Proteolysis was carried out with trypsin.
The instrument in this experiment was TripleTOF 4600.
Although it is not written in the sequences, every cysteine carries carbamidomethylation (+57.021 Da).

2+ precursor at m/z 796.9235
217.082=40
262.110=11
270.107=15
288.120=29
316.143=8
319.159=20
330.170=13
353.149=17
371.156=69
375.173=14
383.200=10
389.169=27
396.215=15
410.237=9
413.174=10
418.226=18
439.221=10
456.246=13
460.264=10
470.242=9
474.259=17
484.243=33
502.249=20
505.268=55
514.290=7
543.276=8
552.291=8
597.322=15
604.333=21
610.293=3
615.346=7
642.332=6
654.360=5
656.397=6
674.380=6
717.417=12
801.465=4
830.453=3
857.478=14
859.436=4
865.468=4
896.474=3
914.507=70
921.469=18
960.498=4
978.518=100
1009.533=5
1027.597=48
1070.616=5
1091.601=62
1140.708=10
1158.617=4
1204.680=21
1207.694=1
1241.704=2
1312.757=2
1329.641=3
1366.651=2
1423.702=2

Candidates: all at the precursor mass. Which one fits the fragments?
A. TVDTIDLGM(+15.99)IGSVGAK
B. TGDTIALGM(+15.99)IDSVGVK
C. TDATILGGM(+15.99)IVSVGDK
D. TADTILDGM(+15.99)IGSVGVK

Answer: C
Counting the matched b and y ions gives 1 for A, 3 for B, 12 for C and 5 for D.

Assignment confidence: 99%
Peak labels: 217.082 b2; 270.107 b3-H2O; 288.120 b3; 319.159 y3; 371.156 b4-H2O; 375.173 internal-LGGM(+15.99); 389.169 b4; 418.226 y4; 474.259 a5; 484.243 b5-H2O; 502.249 b5; 505.268 y5; 597.322 b6-H2O; 604.333 y6; 615.346 b6; 717.417 y7; 857.478 y9-CH4SO; 921.469 y9; 960.498 y10-H2O; 1204.680 y12; 1312.757 y14-CH4SO